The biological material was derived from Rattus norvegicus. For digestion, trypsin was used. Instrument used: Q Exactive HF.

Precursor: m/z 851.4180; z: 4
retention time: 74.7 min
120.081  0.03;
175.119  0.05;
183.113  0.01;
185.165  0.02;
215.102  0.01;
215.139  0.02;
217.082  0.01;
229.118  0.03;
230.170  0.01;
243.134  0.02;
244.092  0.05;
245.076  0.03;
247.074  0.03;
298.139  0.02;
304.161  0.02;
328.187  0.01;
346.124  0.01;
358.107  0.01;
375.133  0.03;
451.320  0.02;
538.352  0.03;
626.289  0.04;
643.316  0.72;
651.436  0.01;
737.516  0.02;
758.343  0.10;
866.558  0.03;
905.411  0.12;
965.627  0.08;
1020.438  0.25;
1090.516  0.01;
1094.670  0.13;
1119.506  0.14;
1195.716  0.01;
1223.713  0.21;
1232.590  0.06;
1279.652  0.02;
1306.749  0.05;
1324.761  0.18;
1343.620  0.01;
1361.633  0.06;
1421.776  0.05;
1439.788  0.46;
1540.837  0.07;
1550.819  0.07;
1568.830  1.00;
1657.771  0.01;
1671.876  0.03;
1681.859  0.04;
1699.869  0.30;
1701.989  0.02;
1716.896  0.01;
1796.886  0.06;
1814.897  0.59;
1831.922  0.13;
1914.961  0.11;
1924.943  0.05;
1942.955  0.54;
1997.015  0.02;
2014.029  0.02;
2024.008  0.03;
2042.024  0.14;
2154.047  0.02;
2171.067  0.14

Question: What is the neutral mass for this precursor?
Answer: The value is 3401.643 Da, the product of (m/z − 1.00728) and 4.

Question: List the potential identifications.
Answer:
  (tmtpro)-K(tmtpro)EVEETDEMDQVELVDFDPNQER (prob. 0.99)

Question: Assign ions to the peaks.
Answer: 175.12 y1, 304.16 y2, 643.32 y5, 758.34 y6, 905.41 y7, 1020.44 y8, 1119.51 y9, 1232.59 y10, 1361.63 y11, 737.52 b1, 866.56 b2, 965.63 b3, 1094.67 b4, 1223.71 b5, 1324.76 b6, 1439.79 b7, 1568.83 b8, 1699.87 b9, 1814.90 b10, 1942.96 b11, 2042.02 b12, 2171.07 b13, 626.29 y5-17, 1343.62 y11-18, 1306.75 b6-18, 1421.78 b7-18, 1550.82 b8-18, 1681.86 b9-18, 1796.89 b10-18, 1924.94 b11-18, 2024.01 b12-18, 2154.05 b13-17, 1195.72 a5, 1540.84 a8, 1671.88 a9, 1914.96 a11, 2014.03 a12, 215.10 internal VD, 215.14 internal EL-28, 217.08 internal TD, 229.12 internal EV, 243.13 internal EL, 244.09 internal DQ, 245.08 internal DE, 247.07 internal MD, 328.19 internal LVD, 346.12 internal ETD, 375.13 internal MDQ, 120.08 immonium F

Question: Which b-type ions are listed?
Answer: b1, b2, b3, b4, b5, b6, b7, b8, b9, b10, b11, b12 and b13.

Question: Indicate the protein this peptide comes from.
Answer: DnaJ homolog subfamily A member 1 (Dnaja1, P63036), residues 350 to 372.

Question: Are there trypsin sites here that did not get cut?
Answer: 1: after K1.